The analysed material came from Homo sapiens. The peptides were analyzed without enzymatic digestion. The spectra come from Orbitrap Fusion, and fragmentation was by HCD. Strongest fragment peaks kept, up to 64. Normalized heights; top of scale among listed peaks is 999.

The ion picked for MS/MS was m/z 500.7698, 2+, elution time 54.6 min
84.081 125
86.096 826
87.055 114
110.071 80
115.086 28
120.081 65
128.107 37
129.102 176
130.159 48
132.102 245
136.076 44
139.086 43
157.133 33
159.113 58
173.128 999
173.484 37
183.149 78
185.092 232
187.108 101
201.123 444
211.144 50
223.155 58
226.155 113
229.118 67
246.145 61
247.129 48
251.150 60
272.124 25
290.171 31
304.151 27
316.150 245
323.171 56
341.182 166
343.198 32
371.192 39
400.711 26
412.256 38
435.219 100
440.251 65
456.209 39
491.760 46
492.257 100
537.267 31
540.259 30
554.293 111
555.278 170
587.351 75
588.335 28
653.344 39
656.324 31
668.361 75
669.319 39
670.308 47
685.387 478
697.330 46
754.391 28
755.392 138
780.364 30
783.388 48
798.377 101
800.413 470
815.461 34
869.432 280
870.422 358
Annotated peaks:
- 132.102: y1 +L
- 246.145: y2 +N
- 588.335: y5 +KDV
- 685.387: y6 +P
- 343.198: y6(2+)
- 800.413: y7 +D
- 400.711: y7(2+)
- 201.123: b2 +SL
- 316.150: b3 +D
- 656.324: b6 +PKD
- 755.392: b7 +V
- 869.432: b8 +N
- 435.219: b8(2+)
- 229.118: y2-NH3
- 668.361: y6-NH3
- 783.388: y7-NH3
- 173.128: a2
- 491.760: p-H2O(2+)
- 492.257: p-NH3(2+)
- 226.155: int(PK)
- 341.182: int(DPK)
- 440.251: int(PKDV)
- 456.209: int(DPKD)
- 554.293: int(PKDVN)
- 84.081: immonium K-NH3
- 86.096: immonium L/I
- 87.055: immonium N
Best hit: SLDPKDVNL, very high, 99%
Modified residues: none; Elemental formula: C43H73N11O16; Theoretical neutral mass: 999.5237 Da; Share of listed intensity explained: 68%; Bond coverage: 6 of 8; From protein: U4/U6 small nuclear ribonucleoprotein Prp4 (PRPF4, O43172); Residues whose order the peaks leave open: S1-L2, K5-D6